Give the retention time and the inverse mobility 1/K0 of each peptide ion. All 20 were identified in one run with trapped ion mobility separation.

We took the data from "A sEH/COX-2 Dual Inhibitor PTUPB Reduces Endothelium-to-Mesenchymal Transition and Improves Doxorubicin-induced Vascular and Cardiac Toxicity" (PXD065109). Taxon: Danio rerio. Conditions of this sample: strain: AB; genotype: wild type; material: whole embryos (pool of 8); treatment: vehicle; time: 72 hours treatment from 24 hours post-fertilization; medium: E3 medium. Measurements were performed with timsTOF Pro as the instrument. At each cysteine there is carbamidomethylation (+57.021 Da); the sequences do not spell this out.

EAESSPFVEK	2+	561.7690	52.6	0.854
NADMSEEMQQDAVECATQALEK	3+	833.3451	62.0	0.987
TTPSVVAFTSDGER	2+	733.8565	61.0	0.951
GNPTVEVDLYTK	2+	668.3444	58.3	0.926
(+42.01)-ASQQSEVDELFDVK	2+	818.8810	56.4	1.047
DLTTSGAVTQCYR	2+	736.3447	50.5	0.958
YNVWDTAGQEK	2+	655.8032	58.3	0.899
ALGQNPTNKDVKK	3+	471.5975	18.4	0.735
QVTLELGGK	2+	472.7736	61.4	0.796
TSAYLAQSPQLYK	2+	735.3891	58.9	0.976
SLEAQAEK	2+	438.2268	18.9	0.759
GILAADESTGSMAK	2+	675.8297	59.3	0.912
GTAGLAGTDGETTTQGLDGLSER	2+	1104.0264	54.4	1.163
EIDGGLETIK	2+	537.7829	57.7	0.836
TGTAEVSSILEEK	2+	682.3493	61.5	0.951
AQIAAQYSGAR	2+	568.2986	49.9	0.854
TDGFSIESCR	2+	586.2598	54.0	0.858
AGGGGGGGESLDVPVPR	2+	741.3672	56.6	0.934
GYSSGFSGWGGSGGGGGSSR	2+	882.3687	55.6	1.019
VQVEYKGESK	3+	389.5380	20.8	0.698